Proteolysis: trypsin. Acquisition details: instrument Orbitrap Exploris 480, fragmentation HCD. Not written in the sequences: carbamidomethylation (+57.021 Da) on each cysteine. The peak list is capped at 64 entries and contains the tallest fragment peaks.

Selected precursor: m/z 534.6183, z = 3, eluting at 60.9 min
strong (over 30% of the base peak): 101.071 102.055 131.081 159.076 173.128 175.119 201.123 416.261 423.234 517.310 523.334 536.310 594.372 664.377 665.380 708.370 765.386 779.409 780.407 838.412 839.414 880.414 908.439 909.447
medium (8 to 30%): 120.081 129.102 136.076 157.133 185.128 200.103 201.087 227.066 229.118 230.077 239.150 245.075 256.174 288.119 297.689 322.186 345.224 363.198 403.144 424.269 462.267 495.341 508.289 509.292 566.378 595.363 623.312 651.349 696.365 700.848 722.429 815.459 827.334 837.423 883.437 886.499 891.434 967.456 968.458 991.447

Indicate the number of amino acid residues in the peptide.
Its length is 15 residues.

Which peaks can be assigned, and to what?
{"y1 +R": 175.119, "y2 +F": 322.186, "y3 +T": 423.234, "y5 +DI": 651.349, "y6 +G": 708.370, "y7 +G": 765.386, "y8 +D": 880.414, "b2 +VR": 256.174, "b4 +PA": 424.269, "b5 +V": 523.334, "b6 +A": 594.372, "b6²⁺": 297.689, "b7 +Q": 722.429, "y9-NH3": 991.447, "b2-NH3": 239.150, "b2-NH3²⁺": 120.081, "a5": 495.341, "a6": 566.378, "int DGG": 230.077, "Imm-Q": 101.071}

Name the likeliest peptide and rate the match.
VRPAVAQDGGDITFR (confidence 99%)
Further peaks fit a co-eluting peptide: SAEDFTAAVR (2+), giving b2 159.076, b3 288.119, y3 345.224, b4 403.144, y4 416.261, y5 517.310, y6 664.377, y8 908.439